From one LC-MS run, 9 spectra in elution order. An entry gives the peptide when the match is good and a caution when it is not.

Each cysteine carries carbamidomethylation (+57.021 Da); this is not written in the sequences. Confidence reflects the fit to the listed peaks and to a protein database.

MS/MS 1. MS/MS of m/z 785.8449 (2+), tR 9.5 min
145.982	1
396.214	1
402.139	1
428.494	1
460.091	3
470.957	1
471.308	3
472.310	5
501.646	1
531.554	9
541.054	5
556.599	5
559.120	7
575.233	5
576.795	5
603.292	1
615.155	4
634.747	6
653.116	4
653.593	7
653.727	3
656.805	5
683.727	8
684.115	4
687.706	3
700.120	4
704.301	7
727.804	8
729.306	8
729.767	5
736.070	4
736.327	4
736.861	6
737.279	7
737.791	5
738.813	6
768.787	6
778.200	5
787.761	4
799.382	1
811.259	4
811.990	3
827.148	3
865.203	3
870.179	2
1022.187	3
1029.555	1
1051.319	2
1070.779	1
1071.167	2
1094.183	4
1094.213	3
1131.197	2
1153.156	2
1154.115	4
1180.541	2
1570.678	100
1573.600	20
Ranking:
1. SSESPSSSPSS[Phospho]PARK, probability 20%
2. SSESPSSS[Phospho]PSSPARK, probability 20%
3. SSESPSS[Phospho]SPSSPARK, probability 10%
4. SSESPSSSPS[Phospho]SPARK, probability 5%
Precursor neutral mass: 1569.675 Da
Marked peaks, assuming the first: y4 = 471.308; b6 = 575.233; precursor-H3PO4++ = 736.861; y11 = 1180.541; precursor = 1570.678

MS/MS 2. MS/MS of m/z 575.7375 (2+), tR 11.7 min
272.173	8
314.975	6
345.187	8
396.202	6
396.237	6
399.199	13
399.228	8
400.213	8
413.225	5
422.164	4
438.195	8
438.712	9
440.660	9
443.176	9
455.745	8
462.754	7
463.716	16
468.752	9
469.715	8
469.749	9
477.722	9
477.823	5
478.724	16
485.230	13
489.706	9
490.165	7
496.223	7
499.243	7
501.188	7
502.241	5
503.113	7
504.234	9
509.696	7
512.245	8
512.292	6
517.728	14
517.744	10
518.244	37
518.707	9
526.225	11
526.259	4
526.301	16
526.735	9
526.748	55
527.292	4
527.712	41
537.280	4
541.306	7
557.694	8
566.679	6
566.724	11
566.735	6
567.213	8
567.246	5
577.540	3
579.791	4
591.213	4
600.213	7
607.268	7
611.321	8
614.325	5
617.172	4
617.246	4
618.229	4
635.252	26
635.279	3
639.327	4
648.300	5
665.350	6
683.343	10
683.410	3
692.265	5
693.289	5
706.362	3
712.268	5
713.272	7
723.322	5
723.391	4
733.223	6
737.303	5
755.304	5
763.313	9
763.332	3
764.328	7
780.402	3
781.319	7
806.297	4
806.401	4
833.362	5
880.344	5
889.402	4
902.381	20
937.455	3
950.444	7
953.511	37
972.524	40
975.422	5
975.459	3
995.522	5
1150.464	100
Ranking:
1. RSTS[Phospho]LSS[Phospho]PR, probability 55%
2. RSTSLS[Phospho]S[Phospho]PR, probability 15%
3. RS[Phospho]TSLSS[Phospho]PR, probability 10%
4. RST[Phospho]SLSS[Phospho]PR, probability 5%
Precursor neutral mass: 1149.460 Da
Marked peaks, assuming the first: y2 = 272.173; b3 = 345.187; precursor-H3PO4++ = 526.748; b5-H3PO4 = 527.292; y5-H3PO4 = 541.306; precursor-H2O++ = 566.735; precursor-NH3++ = 567.213; b5-H2O = 607.268; b6-H3PO4 = 614.325; b7-H3PO4 = 781.319; y6 = 806.297; precursor = 1150.464

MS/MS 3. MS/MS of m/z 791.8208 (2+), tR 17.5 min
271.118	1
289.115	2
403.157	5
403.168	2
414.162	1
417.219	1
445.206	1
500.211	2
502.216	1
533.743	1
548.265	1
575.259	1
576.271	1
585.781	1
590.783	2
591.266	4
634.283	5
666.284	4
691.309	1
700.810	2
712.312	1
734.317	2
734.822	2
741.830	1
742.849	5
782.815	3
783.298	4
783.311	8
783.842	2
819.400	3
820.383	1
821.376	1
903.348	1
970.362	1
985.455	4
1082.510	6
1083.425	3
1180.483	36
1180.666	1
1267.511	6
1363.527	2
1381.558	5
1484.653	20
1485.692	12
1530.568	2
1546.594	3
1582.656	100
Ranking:
1. NSNSPPS[Phospho]PSSMNQR, probability 65%
2. NSNSPPSPS[Phospho]SMNQR, probability 15%
3. NSNSPPSPSS[Phospho]MNQR, probability 15%
Precursor neutral mass: 1581.627 Da
Marked peaks, assuming the first: internal SNS = 289.115; b4 = 403.157; y3 = 417.219; b5 = 500.211; y4 = 548.265; b7-H3PO4 = 666.284; precursor-H2O++ = 782.815; precursor-NH3++ = 783.311; y9-H3PO4 = 985.455; y10-H3PO4 = 1082.510; y9 = 1083.425; y10 = 1180.483; y11 = 1267.511; y12 = 1381.558

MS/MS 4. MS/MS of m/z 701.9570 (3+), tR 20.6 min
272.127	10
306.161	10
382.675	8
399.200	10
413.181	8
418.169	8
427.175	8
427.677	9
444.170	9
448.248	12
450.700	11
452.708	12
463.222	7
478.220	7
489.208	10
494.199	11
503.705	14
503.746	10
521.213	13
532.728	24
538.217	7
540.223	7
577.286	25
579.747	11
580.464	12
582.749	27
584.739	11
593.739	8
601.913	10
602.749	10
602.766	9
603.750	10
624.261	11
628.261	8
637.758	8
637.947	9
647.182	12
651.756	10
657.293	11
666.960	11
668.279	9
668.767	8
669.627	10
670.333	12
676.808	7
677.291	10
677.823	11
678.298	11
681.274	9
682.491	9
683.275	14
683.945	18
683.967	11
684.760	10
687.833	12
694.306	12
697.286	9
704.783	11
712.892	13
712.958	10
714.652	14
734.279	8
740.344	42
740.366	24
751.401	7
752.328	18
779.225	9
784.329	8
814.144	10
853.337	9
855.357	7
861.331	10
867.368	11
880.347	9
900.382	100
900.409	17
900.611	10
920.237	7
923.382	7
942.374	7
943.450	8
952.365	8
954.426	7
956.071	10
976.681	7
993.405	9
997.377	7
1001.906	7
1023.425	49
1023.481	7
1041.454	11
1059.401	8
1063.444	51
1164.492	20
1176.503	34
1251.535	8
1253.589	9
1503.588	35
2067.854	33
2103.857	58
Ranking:
1. TTRT[Phospho]PDTSTYCYETAEK, probability 55%
2. T[Phospho]TRTPDTSTYCYETAEK, probability 20%
3. TT[Phospho]RTPDTSTYCYETAEK, probability 20%
Precursor neutral mass: 2102.849 Da
Marked peaks, assuming the first: b7-H2O++ = 418.169; b7++ = 427.175; y4 = 448.248; y7++ = 450.700; b9++ = 521.213; b4 = 540.223; y5 = 577.286; y9++ = 582.749; b10-H2O++ = 593.739; b10++ = 602.749; y11-NH3++ = 668.279; b6-H2O = 734.279; y6 = 740.344; b7 = 853.337; y7 = 900.382; y15-H2O++ = 942.374; b9-H3PO4 = 943.450; y16-NH3++ = 993.405; y16++ = 1001.906; b9-H2O = 1023.425; y8 = 1063.444; y9 = 1164.492; y10 = 1251.535; precursor = 2103.857

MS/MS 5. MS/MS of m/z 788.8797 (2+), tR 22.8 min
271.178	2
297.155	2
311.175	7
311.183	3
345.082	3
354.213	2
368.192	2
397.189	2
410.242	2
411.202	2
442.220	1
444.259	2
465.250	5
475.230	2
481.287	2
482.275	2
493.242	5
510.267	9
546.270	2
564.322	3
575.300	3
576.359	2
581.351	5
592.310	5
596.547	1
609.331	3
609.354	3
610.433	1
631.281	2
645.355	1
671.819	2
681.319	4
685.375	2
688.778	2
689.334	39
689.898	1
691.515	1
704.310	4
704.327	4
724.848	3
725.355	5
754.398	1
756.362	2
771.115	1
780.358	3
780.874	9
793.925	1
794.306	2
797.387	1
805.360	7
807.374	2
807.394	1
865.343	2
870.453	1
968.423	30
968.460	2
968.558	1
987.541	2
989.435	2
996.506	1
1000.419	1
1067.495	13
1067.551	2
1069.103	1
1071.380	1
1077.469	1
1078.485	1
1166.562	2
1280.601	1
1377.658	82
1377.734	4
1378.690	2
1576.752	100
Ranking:
1. GAAPNVVYTY[Phospho]TGKR, probability 98%
Calculated monoisotopic mass: 1575.7447 Da | Bonds covered: 8 of 13 | Precursor neutral mass: 1575.745 Da
Marked peaks: b4 = 297.155; internal TY[Phospho] = 345.082; internal PNVV = 410.242; b5 = 411.202; y4-NH3 = 444.259; a6 = 482.275; b6-NH3 = 493.242; b6 = 510.267; b7-NH3 = 592.310; b7 = 609.331; y11++ = 689.334; y5 = 704.310; y12++ = 724.848; y12++ M+1 = 725.355; b8-H2O = 754.398; precursor-NH3++ = 780.358; y6 = 805.360; y7 = 968.423; y8 = 1067.495; y9 = 1166.562; y10 = 1280.601; y11 = 1377.658; precursor = 1576.752

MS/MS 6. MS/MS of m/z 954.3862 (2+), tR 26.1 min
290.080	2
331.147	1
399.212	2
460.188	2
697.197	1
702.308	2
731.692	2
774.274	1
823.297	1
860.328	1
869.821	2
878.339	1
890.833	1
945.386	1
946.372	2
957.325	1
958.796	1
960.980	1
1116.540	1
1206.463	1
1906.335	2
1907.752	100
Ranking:
1. GICELENYHY[Phospho]GEESK, probability 30%
2. GICELENY[Phospho]HYGEESK, probability 15%
3. GICELENYHYGEES[Phospho]K, probability 15%
Precursor neutral mass: 1906.758 Da
Marked peaks, assuming the first: b3 = 331.147; b4 = 460.188; b6 = 702.308; y6-H2O = 774.274; y13-H2O++ = 860.328; precursor-H2O++ = 945.386; y9 = 1206.463; precursor = 1907.752

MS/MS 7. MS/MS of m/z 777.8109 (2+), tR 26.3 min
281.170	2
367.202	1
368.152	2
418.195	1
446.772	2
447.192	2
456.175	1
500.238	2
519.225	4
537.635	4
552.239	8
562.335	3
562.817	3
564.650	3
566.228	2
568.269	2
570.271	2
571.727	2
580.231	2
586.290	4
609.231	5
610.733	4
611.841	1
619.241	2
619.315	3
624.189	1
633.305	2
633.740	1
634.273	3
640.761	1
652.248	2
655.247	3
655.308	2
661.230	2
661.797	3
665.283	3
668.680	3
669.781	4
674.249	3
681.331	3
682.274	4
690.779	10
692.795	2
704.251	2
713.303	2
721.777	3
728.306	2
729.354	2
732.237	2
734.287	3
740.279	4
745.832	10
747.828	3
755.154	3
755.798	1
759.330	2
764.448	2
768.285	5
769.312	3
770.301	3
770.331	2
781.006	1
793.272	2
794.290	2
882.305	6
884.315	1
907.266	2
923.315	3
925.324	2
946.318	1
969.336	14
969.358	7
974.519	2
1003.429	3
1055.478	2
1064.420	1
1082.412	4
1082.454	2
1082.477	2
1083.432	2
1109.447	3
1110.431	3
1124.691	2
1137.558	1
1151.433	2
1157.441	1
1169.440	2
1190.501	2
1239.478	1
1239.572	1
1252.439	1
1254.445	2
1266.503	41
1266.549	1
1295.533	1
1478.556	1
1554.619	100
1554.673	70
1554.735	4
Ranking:
1. SSNPSISDDSY[Phospho]FR, probability 98%
Calculated monoisotopic mass: 1553.6035 Da | Bonds covered: 8 of 12 | Precursor neutral mass: 1553.607 Da
Marked peaks: b4-H2O = 368.152; b5-NH3 = 456.175; internal PSISD = 500.238; b6-H2O = 568.269; b6 = 586.290; y4 = 652.248; b7-H2O = 655.308; y11-NH3++ = 682.274; y11++ = 690.779; y12++ = 734.287; b8-H2O = 770.331; y6 = 882.305; y7 = 969.336; y8-H2O = 1064.420; y8 = 1082.412; y9-H2O = 1151.433; y9 = 1169.440; y10 = 1266.503; precursor = 1554.619

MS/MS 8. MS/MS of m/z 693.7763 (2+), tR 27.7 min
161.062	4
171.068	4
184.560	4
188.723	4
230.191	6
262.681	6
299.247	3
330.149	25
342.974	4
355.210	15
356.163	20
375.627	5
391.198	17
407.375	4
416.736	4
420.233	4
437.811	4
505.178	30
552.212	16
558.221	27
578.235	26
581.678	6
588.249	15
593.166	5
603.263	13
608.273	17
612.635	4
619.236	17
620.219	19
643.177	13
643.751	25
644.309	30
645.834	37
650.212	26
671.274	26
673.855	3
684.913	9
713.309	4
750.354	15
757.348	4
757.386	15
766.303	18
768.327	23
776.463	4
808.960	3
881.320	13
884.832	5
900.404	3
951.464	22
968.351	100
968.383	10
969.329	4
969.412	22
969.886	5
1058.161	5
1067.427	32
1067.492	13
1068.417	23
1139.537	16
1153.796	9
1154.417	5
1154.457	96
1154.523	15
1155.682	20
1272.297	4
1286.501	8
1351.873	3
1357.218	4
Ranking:
1. TMSVSDFNY[Phospho]SR, probability 99%
Calculated monoisotopic mass: 1385.5323 Da | Bonds covered: 7 of 10 | Precursor neutral mass: 1385.538 Da
Marked peaks: y3 = 505.178; y5 = 766.303; b7 = 768.327; y6 = 881.320; y7 = 968.351; y8 = 1067.427; y9 = 1154.457

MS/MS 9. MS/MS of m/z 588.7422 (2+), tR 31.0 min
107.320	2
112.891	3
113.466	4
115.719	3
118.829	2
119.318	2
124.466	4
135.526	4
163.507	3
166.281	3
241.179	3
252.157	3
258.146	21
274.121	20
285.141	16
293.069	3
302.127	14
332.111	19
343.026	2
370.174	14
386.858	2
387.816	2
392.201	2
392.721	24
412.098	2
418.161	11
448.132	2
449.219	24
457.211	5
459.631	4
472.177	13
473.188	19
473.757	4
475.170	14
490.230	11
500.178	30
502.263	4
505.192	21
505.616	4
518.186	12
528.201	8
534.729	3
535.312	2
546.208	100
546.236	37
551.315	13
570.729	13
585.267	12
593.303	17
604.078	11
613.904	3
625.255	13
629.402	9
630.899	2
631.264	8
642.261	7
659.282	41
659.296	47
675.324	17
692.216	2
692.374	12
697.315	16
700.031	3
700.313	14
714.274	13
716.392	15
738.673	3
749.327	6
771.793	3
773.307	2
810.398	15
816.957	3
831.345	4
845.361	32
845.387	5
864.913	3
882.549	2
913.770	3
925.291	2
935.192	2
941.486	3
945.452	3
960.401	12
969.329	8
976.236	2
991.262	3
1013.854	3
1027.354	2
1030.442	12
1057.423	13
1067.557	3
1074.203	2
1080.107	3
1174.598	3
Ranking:
1. ESDWLQY[Phospho]R, probability 99%
Calculated monoisotopic mass: 1175.4649 Da | Bonds covered: 4 of 7 | Precursor neutral mass: 1175.470 Da
Marked peaks: b3 = 332.111; b4-H2O = 500.178; b4 = 518.186; y3-H2O = 528.201; y3 = 546.208; b5 = 631.264; y4-NH3 = 642.261; y4 = 659.296; y5 = 845.361; y6 = 960.401

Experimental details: This sample is of Homo sapiens origin. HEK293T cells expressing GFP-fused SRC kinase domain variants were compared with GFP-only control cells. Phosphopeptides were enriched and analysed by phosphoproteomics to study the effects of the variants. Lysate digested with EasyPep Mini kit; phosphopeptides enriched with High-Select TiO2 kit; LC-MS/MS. Conditions of this sample: strain: HEK293T; material: cell lysate; extract: TiO2 phosphopeptide enrichment. The peptides come from proteins digested with trypsin.